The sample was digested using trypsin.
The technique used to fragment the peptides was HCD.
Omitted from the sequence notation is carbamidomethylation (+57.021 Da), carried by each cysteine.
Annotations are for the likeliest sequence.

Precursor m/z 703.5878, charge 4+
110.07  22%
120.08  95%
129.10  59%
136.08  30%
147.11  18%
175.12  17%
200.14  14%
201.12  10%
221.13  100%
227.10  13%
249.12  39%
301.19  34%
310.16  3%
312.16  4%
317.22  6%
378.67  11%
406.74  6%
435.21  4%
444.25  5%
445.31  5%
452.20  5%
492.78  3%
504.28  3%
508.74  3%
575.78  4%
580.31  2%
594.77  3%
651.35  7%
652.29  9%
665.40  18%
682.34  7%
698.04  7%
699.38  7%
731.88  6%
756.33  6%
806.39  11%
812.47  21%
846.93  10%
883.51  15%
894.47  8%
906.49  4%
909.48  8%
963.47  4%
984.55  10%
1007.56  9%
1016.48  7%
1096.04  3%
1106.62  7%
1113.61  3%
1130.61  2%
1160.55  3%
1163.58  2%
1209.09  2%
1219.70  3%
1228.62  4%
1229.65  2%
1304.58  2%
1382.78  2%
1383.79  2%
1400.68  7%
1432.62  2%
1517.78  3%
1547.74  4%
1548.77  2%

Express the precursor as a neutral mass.
2810.322 Da = 4 × (m/z − 1.00728).

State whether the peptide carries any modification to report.
No reportable modification.

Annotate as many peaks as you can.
{"147.11": "y1+ +K", "317.22": "y3+ +GL", "445.31": "y4+ +K", "665.40": "y6+ +GY", "812.47": "y7+ +F", "406.74": "y7++", "883.51": "y8+ +A", "984.55": "y9+ +T", "492.78": "y9++", "1228.62": "y11+ +DE", "1400.68": "y13+ +GD", "1547.74": "y14+ +F", "963.47": "y17++ +HQL", "249.12": "b2+ +TF", "129.10": "y1-H2O+", "221.13": "a2+", "227.10": "internal PE", "756.33": "internal PEYTHQ", "110.07": "imm. H", "120.08": "imm. F", "136.08": "imm. Y"}

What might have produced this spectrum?
TFFPEYTHQLFGDDETAFGYKGLK
How sure: firm

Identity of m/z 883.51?
That peak, m/z 883.51, is y8+: the last 8 residues (AFGYKGLK), charge 1+.